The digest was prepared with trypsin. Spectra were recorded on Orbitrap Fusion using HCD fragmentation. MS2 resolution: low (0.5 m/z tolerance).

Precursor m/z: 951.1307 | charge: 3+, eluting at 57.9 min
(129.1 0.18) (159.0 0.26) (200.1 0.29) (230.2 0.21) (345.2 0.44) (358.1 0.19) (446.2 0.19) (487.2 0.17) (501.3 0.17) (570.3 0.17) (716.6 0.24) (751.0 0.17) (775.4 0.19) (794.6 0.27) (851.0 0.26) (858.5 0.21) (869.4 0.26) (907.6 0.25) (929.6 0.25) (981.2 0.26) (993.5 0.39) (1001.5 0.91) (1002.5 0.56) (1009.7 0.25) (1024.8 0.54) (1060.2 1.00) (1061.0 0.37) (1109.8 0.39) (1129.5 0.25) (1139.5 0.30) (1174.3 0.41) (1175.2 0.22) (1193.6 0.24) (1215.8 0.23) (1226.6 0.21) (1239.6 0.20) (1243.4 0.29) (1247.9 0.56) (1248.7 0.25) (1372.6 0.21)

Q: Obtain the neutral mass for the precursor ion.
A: In daltons, 2850.370, from (m/z − 1.00728) × 3.

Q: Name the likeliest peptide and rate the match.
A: SAAQM(ox)EVASFLLSKENQPENSQTPTK, 99%

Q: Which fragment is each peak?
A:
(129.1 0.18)[y1-H2O] (159.0 0.26)[b2] (200.1 0.29)[unknown] (230.2 0.21)[b3 or y2-H2O] (345.2 0.44)[y3] (358.1 0.19)[b4] (446.2 0.19)[y4] (487.2 0.17)[b5-H2O] (501.3 0.17)[y9²⁺ or y13³⁺] (570.3 0.17)[unknown] (716.6 0.24)[unknown] (751.0 0.17)[y13²⁺] (775.4 0.19)[y7] (794.6 0.27)[y14²⁺] (851.0 0.26)[y15²⁺] (858.5 0.21)[unknown] (869.4 0.26)[unknown] (907.6 0.25)[y16²⁺] (929.6 0.25)[unknown] (981.2 0.26)[y17²⁺] (993.5 0.39)[unknown] (1001.5 0.91)[y9] (1002.5 0.56)[y9 isotope] (1009.7 0.25)[unknown] (1024.8 0.54)[y18²⁺] (1060.2 1.00)[y19²⁺] (1061.0 0.37)[unknown] (1109.8 0.39)[y20²⁺] (1129.5 0.25)[y10] (1139.5 0.30)[b21²⁺] (1174.3 0.41)[y21²⁺] (1175.2 0.22)[unknown] (1193.6 0.24)[unknown] (1215.8 0.23)[unknown] (1226.6 0.21)[y11-NH3] (1239.6 0.20)[unknown] (1243.4 0.29)[y11] (1247.9 0.56)[y22²⁺] (1248.7 0.25)[unknown] (1372.6 0.21)[y12]